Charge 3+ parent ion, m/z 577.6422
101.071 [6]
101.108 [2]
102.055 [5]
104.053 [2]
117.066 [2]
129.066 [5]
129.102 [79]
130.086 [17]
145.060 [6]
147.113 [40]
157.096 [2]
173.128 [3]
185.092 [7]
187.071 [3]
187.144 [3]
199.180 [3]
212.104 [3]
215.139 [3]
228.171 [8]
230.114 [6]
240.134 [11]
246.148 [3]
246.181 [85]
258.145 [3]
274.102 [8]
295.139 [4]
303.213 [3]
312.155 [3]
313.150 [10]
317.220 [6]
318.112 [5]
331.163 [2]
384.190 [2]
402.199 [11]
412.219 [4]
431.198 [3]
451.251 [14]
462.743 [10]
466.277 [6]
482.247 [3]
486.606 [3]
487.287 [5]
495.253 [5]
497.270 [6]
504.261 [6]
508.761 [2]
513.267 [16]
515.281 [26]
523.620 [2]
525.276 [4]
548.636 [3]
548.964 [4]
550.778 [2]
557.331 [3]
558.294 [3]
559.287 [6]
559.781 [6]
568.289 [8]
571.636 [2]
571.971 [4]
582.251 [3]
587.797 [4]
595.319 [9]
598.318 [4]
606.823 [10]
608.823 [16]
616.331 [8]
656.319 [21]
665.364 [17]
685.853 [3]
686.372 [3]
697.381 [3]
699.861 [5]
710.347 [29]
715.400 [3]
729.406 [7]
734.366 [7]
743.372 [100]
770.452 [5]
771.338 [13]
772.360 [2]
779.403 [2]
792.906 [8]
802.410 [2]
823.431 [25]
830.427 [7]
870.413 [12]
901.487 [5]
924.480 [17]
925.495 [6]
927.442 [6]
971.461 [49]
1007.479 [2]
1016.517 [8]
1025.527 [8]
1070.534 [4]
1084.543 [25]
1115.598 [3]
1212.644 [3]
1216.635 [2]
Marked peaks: 147.11 y1 | 246.18 y2 | 557.33 y5 | 770.45 y7 | 901.49 y8 | 451.25 y8^2 | 1016.52 y9 | 508.76 y9^2 | 1115.60 y10 | 558.29 y10^2 | 1216.64 y11 | 608.82 y11^2 | 665.36 y12^2 | 729.41 y13^2 | 486.61 y13^3 | 145.06 b2 | 274.10 b3 | 402.20 b4 | 515.28 b5 | 258.15 b5^2 | 616.33 b6 | 715.40 b7 | 830.43 b8 | 587.80 b11^2 | 685.85 b13^2 | 743.37 b14^2 | 792.91 b15^2 | 129.10 y1-H2O | 130.09 y1-NH3 | 228.17 y2-H2O | 384.19 b4-H2O | 497.27 b5-H2O | 598.32 b6-H2O | 697.38 b7-H2O | 734.37 b14-H2O^2 | 117.07 a2 | 487.29 a5 | 571.64 precursor-H2O^3 | 571.97 precursor-NH3^3 | 187.07 int. GE | 187.14 int. IT-CO | 215.14 int. IT | 312.16 int. PVD | 101.11 imm. K | 102.06 imm. E | 104.05 imm. M
Candidate peptides:
#1 SGEKITVDMGRPVDVK (prob. 99%)
Modified residues: none; Calculated mass: 1729.9033 Da; Cleavages seen: 12 of 15; Protein: Glycoside hydrolase family 2 sugar binding (Amuc_0290, B2UMS6); Organism: Akkermansia muciniphila

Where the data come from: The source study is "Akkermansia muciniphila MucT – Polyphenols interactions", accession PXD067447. Taxon: Akkermansia muciniphila ATCC BAA-835. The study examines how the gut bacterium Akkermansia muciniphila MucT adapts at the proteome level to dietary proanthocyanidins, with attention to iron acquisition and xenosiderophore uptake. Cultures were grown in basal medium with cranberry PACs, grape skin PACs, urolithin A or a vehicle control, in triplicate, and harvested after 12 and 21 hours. The sample: strain: MucT (ATCC BAA-835); material: cells; medium: basal medium; treatment: vehicle control; time: 21 h. Digestion protease: trypsin. Run on Orbitrap Exploris 480, fragmented with HCD.